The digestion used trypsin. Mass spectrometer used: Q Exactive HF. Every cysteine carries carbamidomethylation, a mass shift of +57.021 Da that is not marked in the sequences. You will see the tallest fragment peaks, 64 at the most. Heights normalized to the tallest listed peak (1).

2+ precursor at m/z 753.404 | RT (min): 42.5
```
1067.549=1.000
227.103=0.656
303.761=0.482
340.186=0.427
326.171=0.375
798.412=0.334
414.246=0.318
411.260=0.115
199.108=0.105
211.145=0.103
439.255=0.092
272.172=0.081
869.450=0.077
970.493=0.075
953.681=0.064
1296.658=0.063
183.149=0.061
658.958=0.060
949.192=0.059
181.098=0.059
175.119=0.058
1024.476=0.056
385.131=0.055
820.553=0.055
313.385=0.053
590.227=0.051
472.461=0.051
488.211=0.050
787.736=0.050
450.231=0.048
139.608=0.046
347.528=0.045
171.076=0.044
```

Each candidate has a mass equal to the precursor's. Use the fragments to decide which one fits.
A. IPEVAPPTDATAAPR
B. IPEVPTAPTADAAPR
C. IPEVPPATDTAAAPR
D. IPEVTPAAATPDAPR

Option B, IPEVPTAPTADAAPR. Matched b and y ions: 8 for A, 10 for B, 8 for C and 8 for D.

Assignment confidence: 99%
Peak labels:
175.12: y1+
181.10: int PT-H2O
183.15: a2+
199.11: int PT
211.15: b2+
227.10: int PE
272.17: y2+
326.17: int PEV
340.19: b3+
411.26: a4+
414.25: y4+
439.26: b4+
798.41: y8+
869.45: y9+
970.49: y10+
1067.55: y11+